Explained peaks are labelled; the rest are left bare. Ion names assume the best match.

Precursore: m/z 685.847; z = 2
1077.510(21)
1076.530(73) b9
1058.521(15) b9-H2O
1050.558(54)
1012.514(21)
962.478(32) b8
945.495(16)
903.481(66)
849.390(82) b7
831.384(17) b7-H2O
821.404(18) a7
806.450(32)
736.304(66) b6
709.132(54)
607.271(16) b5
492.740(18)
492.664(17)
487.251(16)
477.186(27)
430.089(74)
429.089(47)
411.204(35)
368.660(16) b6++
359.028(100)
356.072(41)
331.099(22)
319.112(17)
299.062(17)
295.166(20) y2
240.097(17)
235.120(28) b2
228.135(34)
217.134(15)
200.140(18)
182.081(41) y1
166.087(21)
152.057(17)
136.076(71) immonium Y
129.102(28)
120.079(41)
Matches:
* HPQPM[Oxidation]EILNLY	very strong, 99%
Calculated monoisotopic mass: 1369.6700 Da; Cleavages seen: 7 of 10; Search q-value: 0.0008; Source protein: PH and SEC7 domain-containing protein 4 (PSD4, Q8NDX1); Position in protein: 10-20; Protein's organism: Homo sapiens; Measured neutral mass: 1369.679 Da

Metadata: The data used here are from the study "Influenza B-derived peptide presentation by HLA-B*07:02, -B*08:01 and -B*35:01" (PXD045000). Taxonomy: Homo sapiens. Cryomilled cell lysis, HLA-I immunoaffinity purification with W6/32, acid elution, RP-HPLC fractionation pooled into 9 pools, iRT peptides spiked; DDA LC-MS/MS on Q Exactive Plus. Conditions of this sample: strain: C1R.B*35:01; material: B-lymphoblastoid cells; genotype: transfected with HLA-B*35:01; treatment: uninfected; extract: HLA class I peptides immunopurified with W6/32 antibody; fraction: pool 5. There was no protease digestion in this experiment.